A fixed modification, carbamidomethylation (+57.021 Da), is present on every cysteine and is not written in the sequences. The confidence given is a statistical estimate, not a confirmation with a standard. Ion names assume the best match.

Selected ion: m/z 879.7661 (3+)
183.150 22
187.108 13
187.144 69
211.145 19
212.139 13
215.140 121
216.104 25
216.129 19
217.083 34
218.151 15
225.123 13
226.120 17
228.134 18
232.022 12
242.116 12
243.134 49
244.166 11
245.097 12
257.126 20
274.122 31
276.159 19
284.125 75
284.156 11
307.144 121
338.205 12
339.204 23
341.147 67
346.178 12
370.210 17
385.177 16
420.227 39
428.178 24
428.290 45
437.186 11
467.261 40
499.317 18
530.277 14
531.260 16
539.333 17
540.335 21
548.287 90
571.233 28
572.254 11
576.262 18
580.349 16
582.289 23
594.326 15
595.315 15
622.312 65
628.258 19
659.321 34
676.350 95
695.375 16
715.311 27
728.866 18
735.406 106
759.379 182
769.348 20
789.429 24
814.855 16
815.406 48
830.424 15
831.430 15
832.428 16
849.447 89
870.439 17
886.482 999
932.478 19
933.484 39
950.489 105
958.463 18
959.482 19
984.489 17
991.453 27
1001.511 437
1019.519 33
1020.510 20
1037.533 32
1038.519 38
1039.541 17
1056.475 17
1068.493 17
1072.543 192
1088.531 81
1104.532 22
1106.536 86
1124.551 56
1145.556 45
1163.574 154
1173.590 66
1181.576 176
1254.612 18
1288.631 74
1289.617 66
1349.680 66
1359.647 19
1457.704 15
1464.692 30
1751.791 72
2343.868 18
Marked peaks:
y2 +CK: 307.144
y3 +I: 420.227
y4 +Q: 548.287
y5 +Q: 676.350
y6 +L: 789.429
y7 +P: 886.482
y8 +D: 1001.511
y9 +A: 1072.543
y10 +T: 1173.590
y11 +D: 1288.631
y12 +A: 1359.647
y13++ +P: 728.866
y23++: 1254.612
b2 +EI: 243.134
b5 +IEH: 622.312
b6 +L: 735.406
b7 +N: 849.447
b8 +T: 950.489
b9 +S: 1037.533
b10 +S: 1124.551
b11 +G: 1181.576
b13 +PA: 1349.680
b14 +D: 1464.692
b17 +TAD: 1751.791
y4-H2O: 530.277
y4-NH3: 531.260
y5-NH3: 659.321
y8-NH3: 984.489
y20-NH3++: 1068.493
b2-H2O: 225.123
b3-H2O: 338.205
b7-H2O: 831.430
b7-NH3: 832.428
b8-H2O: 932.478
b8-NH3: 933.484
b9-H2O: 1019.519
b9-NH3: 1020.510
b10-H2O: 1106.536
b11-H2O: 1163.574
b11-H2O++: 582.289
a2: 215.140
a5: 594.326
PL-CO internal: 183.150
PL internal: 211.145
DT internal: 217.083
GPA internal: 226.120
LN internal: 228.134
QQ internal: 257.126
IC internal: 274.122
PAD internal: 284.125
PLQ internal: 339.204
GPAD internal: 341.147
LQQ internal: 370.210
PLQQ internal: 467.261
PADTAD internal: 571.233
PLQQI internal: 580.349
Proposed sequence: EIIEHLNTSSGPADTADPLQQICK (99%)
Elemental formula: C111H181N31O41S | Calculated mass: 2636.2752 Da | Precursor error: +0.5 ppm | Matched intensity: 78% | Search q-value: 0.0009 | From protein: Nucleoporin 62 like isoform X1 (nup62l, A0ACD6B5A8) | Protein positions: 438-461

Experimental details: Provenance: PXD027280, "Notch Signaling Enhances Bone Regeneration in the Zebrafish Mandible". The sample was sourced from Danio rerio. Conditions of this sample: material: regenerating mandible tissue. Protease: trypsin. Mass spectrometer: Q Exactive HF. Where isotope peaks gave a fragment's charge, it was converted to its singly charged m/z.